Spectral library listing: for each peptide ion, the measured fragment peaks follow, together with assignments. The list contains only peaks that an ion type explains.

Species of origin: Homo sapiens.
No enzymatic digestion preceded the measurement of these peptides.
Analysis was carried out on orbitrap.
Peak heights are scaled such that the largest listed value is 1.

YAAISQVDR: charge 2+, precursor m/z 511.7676
[84.046, 0.04] (Q-NH3 immonium)
[86.097, 0.32] (L/I immonium)
[112.087, 0.04] (R-NH3 immonium)
[115.087, 0.02] (int AA-CO)
[136.076, 0.84] (Y immonium)
[143.082, 0.02] (int AA)
[157.134, 0.14] (int AI-CO)
[158.093, 0.02] (y1-NH3)
[173.128, 0.06] (int IS-CO)
[175.120, 0.34] (y1)
[183.113, 0.06] (int IS-H2O)
[185.129, 0.05] (int AI)
[201.123, 0.12] (int IS)
[207.113, 0.70] (a2)
[216.098, 0.05] (int SQ)
[235.108, 0.67] (b2)
[290.146, 0.02] (y2)
[306.146, 0.44] (b3)
[315.166, 0.01] (int SQV)
[372.188, 0.02] (y3-NH3)
[389.214, 0.05] (y3)
[517.269, 0.09] (y4)
[604.305, 0.93] (y5)
[717.387, 0.43] (y6)
[788.427, 1.00] (y7)
[859.463, 0.34] (y8)
ID confidence: 0.99

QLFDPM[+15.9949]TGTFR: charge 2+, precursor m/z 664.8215
[101.071, 0.02] (a1)
[120.081, 0.28] (F immonium)
[158.093, 0.10] (y1-NH3)
[175.120, 0.12] (y1)
[214.155, 0.28] (a2)
[224.140, 0.11] (b2-H2O)
[225.123, 0.02] (b2-NH3)
[242.150, 0.09] (b2)
[372.195, 0.04] (b3-NH3)
[423.237, 0.03] (y3)
[480.259, 0.04] (y4)
[486.232, 0.15] (b4-H2O)
[487.226, 0.07] (b4-NH3)
[581.304, 0.10] (y5)
[728.341, 0.03] (y6)
[761.395, 0.52] (y7-CH4SO)
[825.394, 1.00] (y7)
[876.421, 0.04] (y8-CH4SO)
[940.413, 0.10] (y8)
[1023.488, 0.13] (y9-CH4SO)
[1087.488, 0.22] (y9)
ID confidence: 0.99

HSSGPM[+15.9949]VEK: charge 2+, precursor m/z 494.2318
[70.066, 0.19] (P immonium)
[72.081, 0.20] (V immonium)
[84.045, 0.06] (E-H2O immonium)
[84.082, 0.18] (K-NH3 immonium)
[101.108, 0.02] (K immonium)
[102.056, 0.05] (E immonium)
[110.072, 1.00] (H immonium)
[129.103, 0.33] (y1-H2O)
[130.087, 0.11] (y1-NH3)
[147.113, 0.20] (y1)
[197.104, 0.05] (a2)
[225.098, 0.22] (b2)
[233.606, 0.06] (b5^2+)
[258.145, 0.10] (y2-H2O)
[276.156, 0.07] (y2)
[369.151, 0.04] (b4)
[375.226, 0.02] (y3)
[549.243, 0.03] (b6-CH4SO)
[595.232, 0.02] (b6-H2O)
[612.334, 0.02] (y6-CH4SO)
[613.242, 0.20] (b6)
[619.309, 0.03] (y5)
[648.308, 0.04] (b7-CH4SO)
[676.337, 0.02] (y6)
[684.314, 0.02] (a7)
[694.296, 0.02] (b7-H2O)
[699.371, 0.15] (y7-CH4SO)
[712.305, 0.02] (b7)
[763.367, 0.16] (y7)
[777.350, 0.02] (b8-CH4SO)
[786.402, 0.21] (y8-CH4SO)
[832.398, 0.02] (y8-H2O)
[841.355, 0.01] (b8)
[850.398, 0.21] (y8)
ID confidence: 0.99

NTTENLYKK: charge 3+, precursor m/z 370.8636
[84.045, 0.37] (E-H2O immonium)
[84.081, 0.63] (K-NH3 immonium)
[86.097, 0.96] (L/I immonium)
[87.056, 1.00] (a1)
[102.055, 0.13] (E immonium)
[129.103, 0.93] (y1-H2O)
[130.087, 0.30] (y1-NH3)
[136.076, 0.58] (Y immonium)
[147.113, 0.43] (y1)
[216.098, 0.13] (b2)
[219.640, 0.05] (y3^2+)
[257.197, 0.08] (y2-H2O)
[258.181, 0.04] (y2-NH3)
[275.210, 0.30] (y2)
[276.181, 0.09] (y4^2+)
[299.170, 0.03] (y7^3+)
[324.690, 0.05] (y5-NH3^2+)
[333.202, 0.11] (y5^2+)
[391.201, 0.03] (int NLY)
[438.271, 0.59] (y3)
[439.242, 0.06] (y7-H2O^2+)
[498.774, 0.05] (y8^2+)
[542.223, 0.04] (b5-H2O)
[551.355, 0.26] (y4)
[665.402, 0.42] (y5)
[776.427, 0.95] (y6-H2O)
[777.412, 0.05] (y6-NH3)
[794.446, 0.69] (y6)
[895.489, 0.52] (y7)
ID confidence: 0.99

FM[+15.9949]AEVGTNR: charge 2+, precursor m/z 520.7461
[72.082, 0.04] (V immonium)
[84.045, 0.02] (E-H2O immonium)
[102.056, 0.02] (E immonium)
[112.087, 0.02] (R-NH3 immonium)
[120.081, 0.41] (F immonium)
[158.092, 0.01] (y1-NH3)
[175.119, 0.12] (y1)
[231.114, 0.12] (b2-CH4SO)
[295.112, 0.25] (b2)
[302.149, 0.04] (b3-CH4SO)
[348.123, 0.02] (int M[+15.9949]AE)
[366.146, 0.07] (b3)
[447.233, 0.25] (y4)
[495.192, 0.02] (b4)
[546.301, 0.29] (y5)
[675.344, 0.22] (y6)
[728.364, 0.02] (y7-H2O)
[746.379, 1.00] (y7)
ID confidence: 0.99